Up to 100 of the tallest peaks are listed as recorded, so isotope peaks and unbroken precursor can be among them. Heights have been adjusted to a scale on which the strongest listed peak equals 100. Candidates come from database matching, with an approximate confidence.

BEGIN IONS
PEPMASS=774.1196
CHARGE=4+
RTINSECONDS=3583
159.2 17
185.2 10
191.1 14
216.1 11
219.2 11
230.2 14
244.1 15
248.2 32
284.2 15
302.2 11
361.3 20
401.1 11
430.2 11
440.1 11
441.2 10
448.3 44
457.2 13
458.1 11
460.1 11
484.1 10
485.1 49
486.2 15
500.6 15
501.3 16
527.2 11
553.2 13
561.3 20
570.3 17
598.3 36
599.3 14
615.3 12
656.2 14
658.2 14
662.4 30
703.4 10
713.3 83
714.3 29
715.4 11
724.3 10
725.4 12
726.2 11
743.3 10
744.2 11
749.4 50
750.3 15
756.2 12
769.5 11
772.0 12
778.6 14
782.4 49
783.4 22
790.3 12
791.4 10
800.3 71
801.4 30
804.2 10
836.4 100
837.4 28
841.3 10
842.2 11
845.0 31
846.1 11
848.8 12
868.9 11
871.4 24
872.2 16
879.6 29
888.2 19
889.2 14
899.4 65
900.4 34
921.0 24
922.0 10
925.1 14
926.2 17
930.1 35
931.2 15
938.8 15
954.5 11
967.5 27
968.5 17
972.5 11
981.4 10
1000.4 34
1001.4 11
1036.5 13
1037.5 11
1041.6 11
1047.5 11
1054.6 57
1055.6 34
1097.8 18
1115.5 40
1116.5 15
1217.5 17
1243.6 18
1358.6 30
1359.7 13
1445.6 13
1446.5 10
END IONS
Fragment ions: 248.2: y2+ | 361.3: y3+ | 448.3: y4+ | 561.3: y5+ | 662.4: y6+ | 749.4: y7+ | 836.4: y8+ | 967.5: y9+ | 1054.6: y10+ | 1217.5: y11+ | 703.4: y13++ | 926.2: y17++ | 1047.5: y19++ | 485.1: b4+ | 598.3: b5+ | 713.3: b6+ | 800.3: b7+ | 899.4: b8+ | 1000.4: b9+ | 1115.5: b10+ | 1243.6: b11+ | 1358.6: b12+ | 1445.6: b13+ | 845.0: b15++ | 938.8: b17++ | 430.2: y4-H2O+ | 1036.5: y10-H2O+ | 930.1: b17-H2O++ | 457.2: a4+ | 570.3: a5+ | 871.4: a8+ | 972.5: a9+ | 782.4: b21+++ or b7-H2O+ | 486.2: b4+ 13C | 599.3: b5+ 13C | 714.3: b6+ 13C | 750.3: y7+ 13C | 801.4: b7+ 13C | 837.4: y8+ 13C | 900.4: b8+ 13C | 968.5: y9+ 13C | 1001.4: b9+ 13C | 1055.6: y10+ 13C | 1116.5: b10+ 13C | 1359.7: b12+ 13C | 1446.5: b13+ 13C
Suggested sequence: RD(cam)GVLDSVTDQDSKDSTYSMSSTLSLTK (confidence 0.45) or (cam)-RDGVLDSVTDQDSKDSTYSMSSTLSLTK (confidence 0.20)

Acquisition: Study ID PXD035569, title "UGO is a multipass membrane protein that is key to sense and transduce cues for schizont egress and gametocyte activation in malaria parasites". The biological source of the sample is Plasmodium berghei ANKA. The study examines how the guanylyl cyclase GCα is regulated in Plasmodium berghei, identifying membrane cofactors UGO and SLF needed for schizont egress and gametocyte stimulation. Co-immunoprecipitations from purified gametocytes were analysed by mass spectrometry to find GCα interaction partners. Experimental condition: strain: ANKA; material: purified gametocytes; extract: co-immunoprecipitation, on-bead trypsin digest. For digestion, trypsin was used. Measurements were performed with Orbitrap Fusion Lumos as the instrument. Fragments were measured at unit resolution, so match them within 0.5 m/z.